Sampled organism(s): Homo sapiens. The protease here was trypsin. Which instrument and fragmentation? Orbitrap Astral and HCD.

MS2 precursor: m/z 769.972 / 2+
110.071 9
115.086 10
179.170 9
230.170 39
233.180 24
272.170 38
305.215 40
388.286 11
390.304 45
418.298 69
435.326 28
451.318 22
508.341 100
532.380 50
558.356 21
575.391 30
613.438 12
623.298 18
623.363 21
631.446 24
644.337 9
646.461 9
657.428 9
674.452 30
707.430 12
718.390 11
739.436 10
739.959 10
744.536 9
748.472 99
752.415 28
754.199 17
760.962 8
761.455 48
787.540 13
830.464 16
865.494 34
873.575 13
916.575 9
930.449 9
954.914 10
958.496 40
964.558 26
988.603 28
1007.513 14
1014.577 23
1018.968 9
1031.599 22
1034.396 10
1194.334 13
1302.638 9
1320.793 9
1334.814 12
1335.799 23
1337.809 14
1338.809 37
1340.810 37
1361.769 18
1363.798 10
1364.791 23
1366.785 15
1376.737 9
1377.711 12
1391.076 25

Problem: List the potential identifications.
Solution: [+304.2071]-LR[+0.9840]VLEDGK[+304.2071]
How sure: 90%
Other contenders: none close

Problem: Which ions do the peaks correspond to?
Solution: 305.22 is tag ion, 390.30 is a1, 418.30 is b1, 451.32 is y1, 508.34 is y2, 558.36 is b2-NH3, 575.39 is b2, 623.36 is y3, 646.46 is a3, 657.43 is b3-NH3, 674.45 is b3, 752.42 is y4, 760.96 is parent-H2O 2+, 761.46 is parent-NH3 2+, 787.54 is b4, 865.49 is y5, 916.58 is b5, 964.56 is y6, 1014.58 is b6-NH3, 1031.60 is b6

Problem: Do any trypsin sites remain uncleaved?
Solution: No missed cleavages.

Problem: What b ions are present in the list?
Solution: b1, b2, b3, b4, b5 and b6.

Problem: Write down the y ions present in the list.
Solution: y1, y2, y3, y4, y5 and y6.